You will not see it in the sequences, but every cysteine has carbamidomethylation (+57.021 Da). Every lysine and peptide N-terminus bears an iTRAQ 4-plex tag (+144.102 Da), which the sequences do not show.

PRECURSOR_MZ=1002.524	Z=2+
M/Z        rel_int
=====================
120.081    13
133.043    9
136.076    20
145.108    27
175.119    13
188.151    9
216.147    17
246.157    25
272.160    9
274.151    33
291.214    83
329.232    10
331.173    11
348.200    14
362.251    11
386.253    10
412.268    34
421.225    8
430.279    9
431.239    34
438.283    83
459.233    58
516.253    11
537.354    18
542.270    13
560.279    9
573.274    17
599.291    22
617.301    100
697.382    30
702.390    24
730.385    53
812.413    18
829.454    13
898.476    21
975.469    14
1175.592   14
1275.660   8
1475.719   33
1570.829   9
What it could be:
- EGQTGIVSLYDCVFK 99%
Mods: only the fixed ones
Formula: C84[13C]6H142N20[15N]2O27S
Calculated mass: 2003.0277 Da
Bond coverage: 13 of 14
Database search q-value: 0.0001
Source protein: Cilia- and flagella-associated protein 90 (Cfap90, Q9DAR0)
Location: 82-96
Protein's organism: Mus musculus
Fragment ions:
y1 +K: 291.214
y2 +F: 438.283
y3 +V: 537.354
y4 +C: 697.382
y5 +D: 812.413
y6 +Y: 975.469
y8 +SL: 1175.592
b1 +E: 274.151
b2 +G: 331.173
b3 +Q: 459.233
b4 +T: 560.279
b5 +G: 617.301
b6 +I: 730.385
b7 +V: 829.454
b4-H2O: 542.270
b5-H2O: 599.291
b8-H2O: 898.476
a1: 246.157
a3: 431.239
a6: 702.390
internal TGI: 272.160
immonium F: 120.081
immonium C(cam): 133.043
immonium Y: 136.076
cleaved tag: 145.108

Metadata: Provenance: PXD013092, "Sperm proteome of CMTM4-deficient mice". The sample was taken from Mus musculus. Conditions of this sample: material: sperm; itraq mix: Cmtm4 knockout and wild type. The proteins underwent trypsin digestion. MS used: Q Exactive.